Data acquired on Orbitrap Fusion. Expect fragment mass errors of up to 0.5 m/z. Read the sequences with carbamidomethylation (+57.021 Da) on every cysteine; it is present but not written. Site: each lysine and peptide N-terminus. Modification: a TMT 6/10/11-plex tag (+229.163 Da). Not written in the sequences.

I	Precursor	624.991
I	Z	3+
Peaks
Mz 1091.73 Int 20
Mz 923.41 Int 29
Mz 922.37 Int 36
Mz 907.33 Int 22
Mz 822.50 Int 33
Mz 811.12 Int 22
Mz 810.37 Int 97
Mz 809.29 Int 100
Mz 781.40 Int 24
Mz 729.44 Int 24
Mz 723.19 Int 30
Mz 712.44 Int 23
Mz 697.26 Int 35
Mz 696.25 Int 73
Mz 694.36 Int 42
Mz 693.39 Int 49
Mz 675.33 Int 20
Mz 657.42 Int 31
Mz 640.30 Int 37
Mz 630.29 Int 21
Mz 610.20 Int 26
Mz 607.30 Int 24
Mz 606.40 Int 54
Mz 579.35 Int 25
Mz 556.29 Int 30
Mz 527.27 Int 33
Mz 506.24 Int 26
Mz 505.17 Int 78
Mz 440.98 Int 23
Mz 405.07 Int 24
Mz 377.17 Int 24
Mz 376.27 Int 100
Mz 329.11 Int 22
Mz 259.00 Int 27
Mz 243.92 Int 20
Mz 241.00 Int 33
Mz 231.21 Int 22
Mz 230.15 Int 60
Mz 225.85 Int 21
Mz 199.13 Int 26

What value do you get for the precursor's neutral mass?
1871.951 Da, where the mass equals 3 times (m/z − 1.00728).

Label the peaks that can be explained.
376.27 y1, 505.17 y2, 606.40 y3, 693.39 y4, 822.50 y5, 199.13 b1++, 696.25 b4, 809.29 b5, 922.37 b6, 675.33 y4-H2O, 527.27 b3-H3PO4, 781.40 a5, 377.17 y1 isotope, 506.24 y2 isotope, 607.30 y3 isotope, 697.26 b4 isotope

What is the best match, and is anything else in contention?
S[Phospho]VEAILEESTEK
ID confidence: secure

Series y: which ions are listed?
y1, y2, y3, y4 and y5.